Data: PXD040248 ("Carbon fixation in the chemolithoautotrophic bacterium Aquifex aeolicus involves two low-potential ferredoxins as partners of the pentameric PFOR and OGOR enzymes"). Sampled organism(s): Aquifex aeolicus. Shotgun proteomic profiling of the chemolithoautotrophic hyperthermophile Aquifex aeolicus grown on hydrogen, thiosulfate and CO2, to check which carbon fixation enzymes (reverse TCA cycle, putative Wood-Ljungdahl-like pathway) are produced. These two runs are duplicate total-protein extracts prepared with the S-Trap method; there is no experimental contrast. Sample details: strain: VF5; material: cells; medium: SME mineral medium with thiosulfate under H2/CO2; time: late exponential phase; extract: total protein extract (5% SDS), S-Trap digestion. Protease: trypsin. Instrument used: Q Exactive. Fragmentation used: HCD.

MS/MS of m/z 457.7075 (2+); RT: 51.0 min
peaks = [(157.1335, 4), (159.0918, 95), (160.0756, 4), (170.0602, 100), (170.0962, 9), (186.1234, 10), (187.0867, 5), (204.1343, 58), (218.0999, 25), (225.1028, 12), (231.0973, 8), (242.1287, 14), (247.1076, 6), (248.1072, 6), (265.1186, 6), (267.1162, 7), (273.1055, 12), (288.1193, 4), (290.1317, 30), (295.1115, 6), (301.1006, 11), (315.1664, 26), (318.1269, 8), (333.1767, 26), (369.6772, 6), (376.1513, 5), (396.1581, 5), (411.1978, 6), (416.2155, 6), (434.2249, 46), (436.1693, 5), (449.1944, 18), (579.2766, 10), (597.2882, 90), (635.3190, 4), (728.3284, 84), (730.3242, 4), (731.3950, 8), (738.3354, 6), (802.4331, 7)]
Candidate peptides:
* WMYTEGK: 0.99
Modified residues: none | Calculated mass: 913.4004 Da | Bond coverage: 5 of 6 | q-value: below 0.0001 | From protein: Ketol-acid reductoisomerase (NADP(+)) (ilvC, O67289) | Location: 139-145 | Species: Aquifex aeolicus | Observed mass: 913.400 Da | Stretches of unproven order: G6-K7
Interpreted peaks: 159.0918: immonium W; 186.1234: y2-H2O; 204.1343: y2; 231.0973: int. TE; 247.1076: int. YT-H2O; 265.1186: int. YT; 267.1162: int. MY-CO; 288.1193: int. TEG; 290.1317: a2; 295.1115: int. MY; 315.1664: y3-H2O; 318.1269: b2; 333.1767: y3; 396.1581: int. MYT; 416.2155: y4-H2O; 434.2249: y4; 449.1944: prec-NH3++; 579.2766: y5-H2O; 597.2882: y5; 728.3284: y6